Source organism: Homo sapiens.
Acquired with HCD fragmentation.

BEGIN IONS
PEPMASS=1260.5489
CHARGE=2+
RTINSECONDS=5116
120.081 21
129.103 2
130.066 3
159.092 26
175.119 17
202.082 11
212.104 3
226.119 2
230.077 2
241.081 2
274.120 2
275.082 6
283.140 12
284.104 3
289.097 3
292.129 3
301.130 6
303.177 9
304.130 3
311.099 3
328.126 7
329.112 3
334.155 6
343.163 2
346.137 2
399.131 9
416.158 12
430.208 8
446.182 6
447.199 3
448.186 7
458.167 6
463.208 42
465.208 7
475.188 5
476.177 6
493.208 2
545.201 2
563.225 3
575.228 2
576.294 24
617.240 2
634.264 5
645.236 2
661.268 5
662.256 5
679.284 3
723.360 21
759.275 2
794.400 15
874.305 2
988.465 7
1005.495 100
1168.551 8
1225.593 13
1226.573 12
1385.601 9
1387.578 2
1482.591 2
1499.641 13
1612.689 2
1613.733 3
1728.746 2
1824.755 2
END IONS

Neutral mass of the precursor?
Take the m/z, subtract 1.00728, multiply what remains by 2, and you get 2519.083 Da.

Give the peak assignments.
175.119 is y1 +R, 303.177 is y2 +Q, 463.208 is y3 +C(cam), 576.294 is y4 +I, 723.360 is y5 +F, 794.400 is y6 +A, 1005.495 is y8 +PN, 1168.551 is y9 +Y, 1225.593 is y10 +G, 1385.601 is y11 +C(cam), 1499.641 is y12 +N, 202.082 is b2 +SN, 346.137 is b4 +SG, 493.208 is b5 +F, 679.284 is b6 +W, 446.182 is y3-NH3, 988.465 is y8-NH3, 1824.755 is y15-NH3, 328.126 is b4-H2O, 329.112 is b4-NH3, 475.188 is b5-H2O, 476.177 is b5-NH3, 661.268 is b6-H2O, 662.256 is b6-NH3, 465.208 is a5, 212.104 is int(PN), 230.077 is int(ND), 274.120 is int(IC(cam)), 275.082 is int(NC(cam)), 283.140 is int(PNA), 289.097 is int(C(cam)Q), 292.129 is int(SGF), 301.130 is int(WN), 334.155 is int(FW), 343.163 is int(NDI), 416.158 is int(WND), 430.208 is int(PNAF), 563.225 is int(FWND), 120.081 is F immonium, 159.092 is W immonium

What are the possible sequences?
SNSGFWNDINC(cam)GYPNAFIC(cam)QR
Confidence: confident
Not ruled out: none

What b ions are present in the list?
b2, b4, b5 and b6.